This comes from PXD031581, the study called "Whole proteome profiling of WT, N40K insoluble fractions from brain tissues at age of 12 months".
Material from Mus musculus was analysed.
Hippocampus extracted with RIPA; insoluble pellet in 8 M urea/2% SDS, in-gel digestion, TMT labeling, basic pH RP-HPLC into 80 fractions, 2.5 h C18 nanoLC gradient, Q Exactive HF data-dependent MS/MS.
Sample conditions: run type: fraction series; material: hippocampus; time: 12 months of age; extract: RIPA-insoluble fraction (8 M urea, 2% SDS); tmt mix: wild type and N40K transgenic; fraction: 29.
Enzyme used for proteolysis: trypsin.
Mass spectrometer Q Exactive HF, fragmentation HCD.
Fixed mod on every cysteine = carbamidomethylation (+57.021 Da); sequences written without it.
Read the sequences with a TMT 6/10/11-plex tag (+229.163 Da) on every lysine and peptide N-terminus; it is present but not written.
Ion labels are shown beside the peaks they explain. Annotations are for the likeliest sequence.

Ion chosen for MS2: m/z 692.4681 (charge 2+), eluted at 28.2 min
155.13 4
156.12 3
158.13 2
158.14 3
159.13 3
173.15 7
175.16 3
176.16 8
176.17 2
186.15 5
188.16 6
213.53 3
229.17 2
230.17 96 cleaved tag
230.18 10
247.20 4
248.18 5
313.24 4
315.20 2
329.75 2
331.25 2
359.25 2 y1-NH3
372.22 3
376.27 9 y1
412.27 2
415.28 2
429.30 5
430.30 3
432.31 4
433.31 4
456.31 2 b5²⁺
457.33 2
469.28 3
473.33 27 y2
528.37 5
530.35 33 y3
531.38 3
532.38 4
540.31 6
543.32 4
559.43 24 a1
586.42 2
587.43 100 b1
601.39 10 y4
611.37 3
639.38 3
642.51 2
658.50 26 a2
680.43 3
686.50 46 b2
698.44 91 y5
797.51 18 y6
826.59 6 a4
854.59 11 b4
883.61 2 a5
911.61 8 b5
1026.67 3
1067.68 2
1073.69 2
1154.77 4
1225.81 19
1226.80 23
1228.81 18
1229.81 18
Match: KVPAGPK
Confidence: 99%
Mods: only the fixed ones
Theoretical neutral mass: 1382.9218 Da
Intensity explained: 69%
Backbone bonds with an ion: 6 of 6
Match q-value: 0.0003
Protein: Large ribosomal subunit protein uL30 (Rpl7, P14148)
Taxon: Mus musculus
Residues whose order the peaks leave open: none